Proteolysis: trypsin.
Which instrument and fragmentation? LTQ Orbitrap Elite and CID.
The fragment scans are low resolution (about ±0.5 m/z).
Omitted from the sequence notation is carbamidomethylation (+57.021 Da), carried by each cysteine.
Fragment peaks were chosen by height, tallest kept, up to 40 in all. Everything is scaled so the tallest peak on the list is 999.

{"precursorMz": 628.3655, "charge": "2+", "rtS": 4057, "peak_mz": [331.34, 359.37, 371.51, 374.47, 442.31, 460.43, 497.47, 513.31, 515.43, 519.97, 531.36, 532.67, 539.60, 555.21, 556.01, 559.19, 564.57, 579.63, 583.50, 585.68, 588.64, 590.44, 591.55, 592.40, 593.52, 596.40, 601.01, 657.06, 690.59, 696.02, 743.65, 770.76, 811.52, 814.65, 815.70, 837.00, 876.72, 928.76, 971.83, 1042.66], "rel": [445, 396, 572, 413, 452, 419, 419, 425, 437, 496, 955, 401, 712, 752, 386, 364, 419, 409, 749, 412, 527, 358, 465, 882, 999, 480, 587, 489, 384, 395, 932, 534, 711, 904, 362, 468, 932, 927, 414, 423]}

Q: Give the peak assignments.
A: 331.34 y3, 442.31 b4, 460.43 y4, 513.31 b5, 531.36 y5, 743.65 y7, 814.65 y8, 815.70 y8 M+1, 928.76 y9

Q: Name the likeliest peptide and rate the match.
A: {"VDINALVAEIAK": 0.99}

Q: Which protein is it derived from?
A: Rough deal protein (rod, O96695), residues 1743 to 1754.

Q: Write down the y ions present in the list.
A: y3, y4, y5, y7, y8 and y9.